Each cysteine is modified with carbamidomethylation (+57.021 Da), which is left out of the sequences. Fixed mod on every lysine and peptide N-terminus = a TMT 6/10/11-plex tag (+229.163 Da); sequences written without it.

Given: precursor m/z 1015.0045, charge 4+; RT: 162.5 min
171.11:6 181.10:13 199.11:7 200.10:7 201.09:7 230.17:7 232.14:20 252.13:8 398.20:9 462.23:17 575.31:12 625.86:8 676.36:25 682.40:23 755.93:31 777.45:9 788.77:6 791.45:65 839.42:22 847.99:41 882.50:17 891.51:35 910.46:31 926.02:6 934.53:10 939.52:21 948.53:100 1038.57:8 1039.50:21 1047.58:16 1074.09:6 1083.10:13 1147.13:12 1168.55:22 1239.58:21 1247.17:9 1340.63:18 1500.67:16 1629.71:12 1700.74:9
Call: AM(+15.99)ASINERPVIFALSNPTAQAECTAEEAYTLTEGR 90%
Mods: oxidation on M2
Error: +2.9 ppm
Intensity explained: 37%
Backbone bonds with an ion: 14 of 34
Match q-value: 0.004
Protein's organism: Homo sapiens
Ions assigned: y3++ = 181.10, cleaved tag = 230.17, y2 = 232.14, PTAQ internal = 398.20, y4 = 462.23, y5 = 575.31, y6 = 676.36, y7 = 839.42, y8 = 910.46, y9 = 1039.50, y10 = 1168.55, y11 = 1239.58, y12 = 1340.63, y13 = 1500.67, y14 = 1629.71, y15 = 1700.74

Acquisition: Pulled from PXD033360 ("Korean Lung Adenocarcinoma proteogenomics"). Sample source (organism): Homo sapiens. Experimental condition: material: lung tissue; clinical group: never-smoker lung adenocarcinoma without EGFR or ALK alteration; extract: tryptic peptides, high-pH reversed-phase fraction, global proteome; fraction: 15. Digest: trypsin. Measured on Q Exactive (HCD).